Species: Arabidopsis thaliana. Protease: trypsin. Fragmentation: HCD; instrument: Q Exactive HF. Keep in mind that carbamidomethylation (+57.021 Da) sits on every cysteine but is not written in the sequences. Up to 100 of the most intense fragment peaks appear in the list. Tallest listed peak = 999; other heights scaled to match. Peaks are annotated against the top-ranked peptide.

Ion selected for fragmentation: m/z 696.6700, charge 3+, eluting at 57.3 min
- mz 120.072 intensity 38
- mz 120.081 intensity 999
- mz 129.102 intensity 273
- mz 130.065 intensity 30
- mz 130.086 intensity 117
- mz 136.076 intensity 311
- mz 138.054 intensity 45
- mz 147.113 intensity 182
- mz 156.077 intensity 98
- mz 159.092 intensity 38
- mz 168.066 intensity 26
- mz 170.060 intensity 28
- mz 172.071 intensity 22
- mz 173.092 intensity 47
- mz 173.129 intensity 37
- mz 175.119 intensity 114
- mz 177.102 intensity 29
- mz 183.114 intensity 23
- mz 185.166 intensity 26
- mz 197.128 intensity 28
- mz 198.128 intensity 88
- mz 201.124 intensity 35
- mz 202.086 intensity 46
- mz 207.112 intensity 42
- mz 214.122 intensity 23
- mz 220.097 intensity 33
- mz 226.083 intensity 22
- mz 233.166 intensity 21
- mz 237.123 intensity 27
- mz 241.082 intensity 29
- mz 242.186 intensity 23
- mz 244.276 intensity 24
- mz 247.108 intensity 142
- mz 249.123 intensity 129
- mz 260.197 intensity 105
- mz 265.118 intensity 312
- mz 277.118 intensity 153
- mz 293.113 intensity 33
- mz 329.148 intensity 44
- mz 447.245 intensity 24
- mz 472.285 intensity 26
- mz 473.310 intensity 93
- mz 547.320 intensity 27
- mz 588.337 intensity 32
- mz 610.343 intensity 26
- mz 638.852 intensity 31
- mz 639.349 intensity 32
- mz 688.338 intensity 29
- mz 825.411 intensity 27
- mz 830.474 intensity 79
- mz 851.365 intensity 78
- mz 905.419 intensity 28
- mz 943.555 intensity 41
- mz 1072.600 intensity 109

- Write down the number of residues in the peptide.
  Residues: 18.

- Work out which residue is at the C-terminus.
  The residue is lysine (K).

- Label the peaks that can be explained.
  {"y1": 147.113, "y2": 260.197, "y5": 473.310, "y6": 588.337, "y8": 830.474, "y9": 943.555, "y9(2+)": 472.285, "y10": 1072.600, "y11(2+)": 610.343, "y12(2+)": 638.852, "b2": 293.113, "y1-18": 129.102, "y1-17": 130.086, "y2-18": 242.186, "a2": 265.118, "NG internal": 172.071, "FE-28 internal": 249.123, "FE internal": 277.118, "DGGV internal": 329.148, "imm. F": 120.081, "imm. Y": 136.076, "y12(2+)+i": 639.349}

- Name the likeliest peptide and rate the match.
  EYFEENGFELNKDGGVLK
Confidence: high, 99%

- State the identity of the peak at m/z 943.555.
  mz=943.555; ion=y9; description=the last 9 residues (LNKDGGVLK), charge 1+

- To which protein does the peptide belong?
  2-oxoadipate dioxygenase/decarboxylase (At1g27020, O04551), residues 213 to 230.

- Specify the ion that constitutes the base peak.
  The peak at m/z 120.081 belongs to imm. F, i.e. the immonium ion of phenylalanine.